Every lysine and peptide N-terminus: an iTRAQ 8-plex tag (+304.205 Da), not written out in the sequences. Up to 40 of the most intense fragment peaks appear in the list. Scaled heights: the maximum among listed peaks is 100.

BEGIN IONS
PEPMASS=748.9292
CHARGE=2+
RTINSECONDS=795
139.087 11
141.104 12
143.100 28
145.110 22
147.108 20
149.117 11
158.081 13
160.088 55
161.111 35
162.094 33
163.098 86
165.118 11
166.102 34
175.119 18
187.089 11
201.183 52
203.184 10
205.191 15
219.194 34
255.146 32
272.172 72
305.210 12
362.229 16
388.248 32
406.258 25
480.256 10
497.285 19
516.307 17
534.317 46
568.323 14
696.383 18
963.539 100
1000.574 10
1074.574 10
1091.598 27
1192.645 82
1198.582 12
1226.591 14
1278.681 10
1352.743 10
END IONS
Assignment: TQPAVQAPQPR
Certainty: firm, 99%
Not ruled out: none close
PTMs: only the fixed ones; Elemental formula: C58[13C]7H109N20[15N]O19; Theoretical neutral mass: 1495.8414 Da; Precursor error: +1.6 ppm; Matched intensity: 38%; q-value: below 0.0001; Order taken from the database: P3-V5, P8-Q9
Interpreted peaks:
m/z 175.119: y1 +R
m/z 272.172: y2 +P
m/z 497.285: y4 +PQ
m/z 568.323: y5 +A
m/z 696.383: y6 +Q
m/z 963.539: y9 +PAV
m/z 1091.598: y10 +Q
m/z 406.258: b1 +T
m/z 534.317: b2 +Q
m/z 1000.574: b7
m/z 255.146: y2-NH3
m/z 480.256: y4-NH3
m/z 1074.574: y10-NH3
m/z 516.307: b2-H2O

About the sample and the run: Sample from Acanthochromis polyacanthus. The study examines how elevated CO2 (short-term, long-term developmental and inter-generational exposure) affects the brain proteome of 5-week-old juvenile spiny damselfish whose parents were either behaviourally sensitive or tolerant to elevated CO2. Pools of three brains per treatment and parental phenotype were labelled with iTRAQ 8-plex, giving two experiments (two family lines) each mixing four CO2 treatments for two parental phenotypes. The sample: material: whole brain; time: juvenile, 5 weeks old; extract: protein, tryptic peptides, SCX fractionated; mixed channels: control and elevated CO2 (short-term, long-term, inter-generational) for sensitive and tolerant parental phenotypes. enzyme=trypsin. Spectra were acquired on Q Exactive HF.